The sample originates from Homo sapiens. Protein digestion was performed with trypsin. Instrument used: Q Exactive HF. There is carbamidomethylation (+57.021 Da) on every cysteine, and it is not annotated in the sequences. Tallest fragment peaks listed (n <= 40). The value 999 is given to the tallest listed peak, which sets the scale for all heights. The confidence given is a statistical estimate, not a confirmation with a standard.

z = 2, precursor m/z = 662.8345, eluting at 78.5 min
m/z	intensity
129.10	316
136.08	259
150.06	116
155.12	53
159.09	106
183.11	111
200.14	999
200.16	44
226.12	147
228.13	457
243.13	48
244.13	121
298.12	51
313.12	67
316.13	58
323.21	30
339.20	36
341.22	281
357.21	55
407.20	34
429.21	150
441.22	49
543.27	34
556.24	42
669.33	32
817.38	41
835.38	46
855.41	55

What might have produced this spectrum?
  NLIEWLN[+0.9840]KYM, 99%

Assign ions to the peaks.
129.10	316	unknown
136.08	259	imm. Y
150.06	116	y1
155.12	53	unknown
159.09	106	imm. W
183.11	111	unknown
200.14	999	a2
200.16	44	unknown
226.12	147	unknown
228.13	457	b2
243.13	48	internal IE
244.13	121	internal N[+0.9840]K
298.12	51	internal EW-H2O
313.12	67	y2
316.13	58	internal EW
323.21	30	b3-H2O
339.20	36	unknown
341.22	281	b3
357.21	55	internal LN[+0.9840]K
407.20	34	unknown
429.21	150	internal IEW
441.22	49	y3
543.27	34	unknown
556.24	42	y4
669.33	32	y5
817.38	41	unknown
835.38	46	unknown
855.41	55	y6

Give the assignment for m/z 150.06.
m/z 150.06 is labelled y1, which refers to the last residue (M), charge 1+.

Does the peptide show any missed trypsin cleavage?
Yes, 1; the enzyme did not cut after K8.

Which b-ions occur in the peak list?
b2 and b3.

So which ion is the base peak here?
Identity of m/z 200.14: a2 - the first 2 residues (NL), charge 1+, minus CO.